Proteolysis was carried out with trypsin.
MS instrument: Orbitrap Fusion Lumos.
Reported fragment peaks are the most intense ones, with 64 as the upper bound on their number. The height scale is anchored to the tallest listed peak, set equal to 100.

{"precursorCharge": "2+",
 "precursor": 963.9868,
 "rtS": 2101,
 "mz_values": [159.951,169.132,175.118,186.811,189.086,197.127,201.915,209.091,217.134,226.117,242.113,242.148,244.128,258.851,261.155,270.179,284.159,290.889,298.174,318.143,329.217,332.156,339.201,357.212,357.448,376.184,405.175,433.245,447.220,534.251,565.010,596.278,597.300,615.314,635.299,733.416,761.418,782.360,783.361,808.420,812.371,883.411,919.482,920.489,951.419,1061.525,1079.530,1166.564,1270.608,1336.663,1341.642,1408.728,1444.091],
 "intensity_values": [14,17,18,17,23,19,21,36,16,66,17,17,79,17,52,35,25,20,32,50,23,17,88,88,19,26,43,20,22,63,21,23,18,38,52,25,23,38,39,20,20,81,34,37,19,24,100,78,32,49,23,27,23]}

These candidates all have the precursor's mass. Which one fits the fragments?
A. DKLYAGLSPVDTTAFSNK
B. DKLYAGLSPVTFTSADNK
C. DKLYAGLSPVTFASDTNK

B

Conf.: 99%
Peak labels: internal-PV-CO = 169.132; internal-TS = 189.086; internal-PV = 197.127; b2-H2O = 226.117; internal-AGL = 242.148; b2 = 244.128; y2 = 261.155; internal-SPV = 284.159; internal-LSP = 298.174; a3 = 329.217; b3-H2O = 339.201; b3 = 357.212; y3 = 376.184; y4 = 447.220; y5 = 534.251; y6 = 635.299; b7 = 761.418; y7 = 782.360; y8 = 883.411; y10-H2O = 1061.525; y10 = 1079.530; y11 = 1166.564; y13 = 1336.663